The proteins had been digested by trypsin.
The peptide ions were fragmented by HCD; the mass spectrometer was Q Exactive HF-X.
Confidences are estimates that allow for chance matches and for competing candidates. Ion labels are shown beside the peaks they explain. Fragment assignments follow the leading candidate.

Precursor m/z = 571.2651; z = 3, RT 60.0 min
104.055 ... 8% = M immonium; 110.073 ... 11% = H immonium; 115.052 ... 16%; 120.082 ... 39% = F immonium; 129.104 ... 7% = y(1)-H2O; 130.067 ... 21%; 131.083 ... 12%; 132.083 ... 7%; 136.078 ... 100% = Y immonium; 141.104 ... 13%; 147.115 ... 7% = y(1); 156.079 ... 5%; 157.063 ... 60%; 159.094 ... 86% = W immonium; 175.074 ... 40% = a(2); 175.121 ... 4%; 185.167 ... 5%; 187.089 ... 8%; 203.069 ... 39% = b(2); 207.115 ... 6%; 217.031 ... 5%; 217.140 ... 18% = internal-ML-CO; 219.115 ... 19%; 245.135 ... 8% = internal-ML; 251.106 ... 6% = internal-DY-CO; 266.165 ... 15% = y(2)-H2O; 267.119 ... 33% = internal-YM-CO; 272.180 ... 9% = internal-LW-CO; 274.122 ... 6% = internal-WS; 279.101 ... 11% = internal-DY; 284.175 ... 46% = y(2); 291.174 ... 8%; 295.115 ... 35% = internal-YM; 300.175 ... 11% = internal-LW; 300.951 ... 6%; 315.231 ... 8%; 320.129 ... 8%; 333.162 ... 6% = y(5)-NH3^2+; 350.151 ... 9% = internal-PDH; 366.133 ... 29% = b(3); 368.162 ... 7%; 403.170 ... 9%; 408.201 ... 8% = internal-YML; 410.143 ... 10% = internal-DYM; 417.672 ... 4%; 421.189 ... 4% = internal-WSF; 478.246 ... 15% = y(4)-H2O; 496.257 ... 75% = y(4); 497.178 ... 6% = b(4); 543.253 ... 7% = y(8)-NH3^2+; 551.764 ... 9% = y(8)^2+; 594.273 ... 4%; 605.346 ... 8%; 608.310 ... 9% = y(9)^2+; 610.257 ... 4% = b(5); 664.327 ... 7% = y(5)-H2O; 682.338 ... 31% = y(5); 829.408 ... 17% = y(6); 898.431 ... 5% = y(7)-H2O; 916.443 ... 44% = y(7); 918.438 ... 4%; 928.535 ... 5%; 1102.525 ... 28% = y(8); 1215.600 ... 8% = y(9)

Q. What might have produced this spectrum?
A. SDYMLWSFWPDHK
Match probability: 0.99
Other contenders: none